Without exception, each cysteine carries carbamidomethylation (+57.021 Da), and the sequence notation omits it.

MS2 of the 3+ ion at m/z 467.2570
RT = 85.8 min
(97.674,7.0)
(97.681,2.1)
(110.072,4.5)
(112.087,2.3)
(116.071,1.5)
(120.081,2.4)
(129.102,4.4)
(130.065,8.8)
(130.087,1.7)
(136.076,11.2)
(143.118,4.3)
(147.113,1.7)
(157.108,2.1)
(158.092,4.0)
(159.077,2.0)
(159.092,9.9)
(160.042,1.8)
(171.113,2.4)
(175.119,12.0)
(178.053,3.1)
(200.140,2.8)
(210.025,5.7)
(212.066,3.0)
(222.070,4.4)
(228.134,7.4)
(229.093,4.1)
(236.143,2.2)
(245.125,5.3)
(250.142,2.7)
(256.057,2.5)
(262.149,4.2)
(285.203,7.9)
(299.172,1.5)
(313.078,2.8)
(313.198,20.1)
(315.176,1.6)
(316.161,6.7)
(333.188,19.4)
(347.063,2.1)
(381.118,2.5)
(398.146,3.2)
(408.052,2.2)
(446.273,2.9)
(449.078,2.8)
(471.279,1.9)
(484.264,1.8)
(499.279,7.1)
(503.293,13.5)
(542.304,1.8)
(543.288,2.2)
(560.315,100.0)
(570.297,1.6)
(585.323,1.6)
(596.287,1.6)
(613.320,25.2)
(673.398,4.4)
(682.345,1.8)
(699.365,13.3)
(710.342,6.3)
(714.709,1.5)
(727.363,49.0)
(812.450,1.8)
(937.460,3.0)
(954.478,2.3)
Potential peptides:
  RGVWNNIGGIASR: firm, 99%
Modifications: none | Formula: C60H98N22O17 | Monoisotopic mass: 1398.7480 Da | Mass error: +0.8 ppm | Cleavages seen: 10 of 12 | Species: Leishmania tarentolae
Fragment matches:
(97.674,7.0) [?]
(97.681,2.1) [?]
(110.072,4.5) [?]
(112.087,2.3) [Imm-R-NH3]
(116.071,1.5) [?]
(120.081,2.4) [?]
(129.102,4.4) [?]
(130.065,8.8) [?]
(130.087,1.7) [?]
(136.076,11.2) [?]
(143.118,4.3) [int(IG-CO)]
(147.113,1.7) [?]
(157.108,2.1) [y1-H2O]
(158.092,4.0) [y1-NH3]
(159.077,2.0) [int(AS)]
(159.092,9.9) [Imm-W]
(160.042,1.8) [?]
(171.113,2.4) [int(IG)]
(175.119,12.0) [y1]
(178.053,3.1) [?]
(200.140,2.8) [int(NI-CO)]
(210.025,5.7) [?]
(212.066,3.0) [?]
(222.070,4.4) [?]
(228.134,7.4) [int(NI)]
(229.093,4.1) [int(NN)]
(236.143,2.2) [?]
(245.125,5.3) [y2-NH3]
(250.142,2.7) [b4^2+]
(256.057,2.5) [?]
(262.149,4.2) [y2]
(285.203,7.9) [a3]
(299.172,1.5) [int(GGIA)]
(313.078,2.8) [?]
(313.198,20.1) [b3]
(315.176,1.6) [y3-H2O]
(316.161,6.7) [y3-NH3]
(333.188,19.4) [y3]
(347.063,2.1) [?]
(381.118,2.5) [?]
(398.146,3.2) [?]
(408.052,2.2) [?]
(446.273,2.9) [y4]
(449.078,2.8) [?]
(471.279,1.9) [a4]
(484.264,1.8) [?]
(499.279,7.1) [b4]
(503.293,13.5) [y5]
(542.304,1.8) [y6-H2O]
(543.288,2.2) [y6-NH3]
(560.315,100.0) [y6]
(570.297,1.6) [?]
(585.323,1.6) [a5]
(596.287,1.6) [?]
(613.320,25.2) [b5]
(673.398,4.4) [y7]
(682.345,1.8) [?]
(699.365,13.3) [a6]
(710.342,6.3) [b6-NH3]
(714.709,1.5) [?]
(727.363,49.0) [b6]
(812.450,1.8) [?]
(937.460,3.0) [b9-NH3]
(954.478,2.3) [?]

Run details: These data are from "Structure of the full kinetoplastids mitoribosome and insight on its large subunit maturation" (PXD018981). Species in the dataset: Leishmania tarentolae and Trypanosoma cruzi cruzi. The enzyme used for digestion was trypsin. The instrument was Q Exactive, and the fragmentation method was HCD.